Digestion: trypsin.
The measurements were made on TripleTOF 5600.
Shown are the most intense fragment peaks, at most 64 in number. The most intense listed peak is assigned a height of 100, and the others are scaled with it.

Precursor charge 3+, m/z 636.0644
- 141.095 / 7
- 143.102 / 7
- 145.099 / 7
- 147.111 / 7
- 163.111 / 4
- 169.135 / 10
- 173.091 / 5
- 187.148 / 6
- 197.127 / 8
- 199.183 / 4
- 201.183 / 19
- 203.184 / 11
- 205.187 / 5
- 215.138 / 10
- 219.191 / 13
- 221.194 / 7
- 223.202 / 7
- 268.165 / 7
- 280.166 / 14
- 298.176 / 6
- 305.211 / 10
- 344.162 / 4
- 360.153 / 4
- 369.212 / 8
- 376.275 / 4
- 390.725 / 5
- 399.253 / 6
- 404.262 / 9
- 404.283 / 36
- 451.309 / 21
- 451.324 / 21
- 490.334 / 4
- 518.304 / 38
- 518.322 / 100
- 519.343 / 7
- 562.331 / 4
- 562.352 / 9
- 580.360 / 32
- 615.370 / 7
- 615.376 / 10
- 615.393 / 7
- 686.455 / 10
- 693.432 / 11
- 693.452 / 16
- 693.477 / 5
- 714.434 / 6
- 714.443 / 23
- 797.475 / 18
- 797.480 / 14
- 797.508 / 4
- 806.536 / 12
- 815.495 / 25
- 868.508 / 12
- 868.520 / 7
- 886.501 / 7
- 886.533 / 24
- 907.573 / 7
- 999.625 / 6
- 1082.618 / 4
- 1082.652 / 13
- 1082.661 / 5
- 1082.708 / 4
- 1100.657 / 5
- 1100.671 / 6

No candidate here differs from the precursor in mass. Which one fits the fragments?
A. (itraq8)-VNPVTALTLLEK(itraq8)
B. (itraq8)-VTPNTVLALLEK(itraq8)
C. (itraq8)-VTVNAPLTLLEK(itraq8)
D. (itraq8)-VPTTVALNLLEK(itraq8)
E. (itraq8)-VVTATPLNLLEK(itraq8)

Answer: A, (itraq8)-VNPVTALTLLEK(itraq8).

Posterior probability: 0.99
Interpreted peaks:
mz,ion
145.10,int TA-CO
173.09,int TA
215.14,int LT
280.17,int PVT-H2O
298.18,int PVT
305.21,cleaved tag
369.21,int PVTA
404.28,b1
451.32,y1
490.33,a2
518.32,b2
562.35,y2-H2O
580.36,y2
615.38,b3
686.46,a4
693.45,y3
714.44,b4
797.48,b5-H2O
806.54,y4
815.50,b5
868.52,b6-H2O
886.53,b6
907.57,y5
999.63,b7
1082.65,b8-H2O
1100.66,b8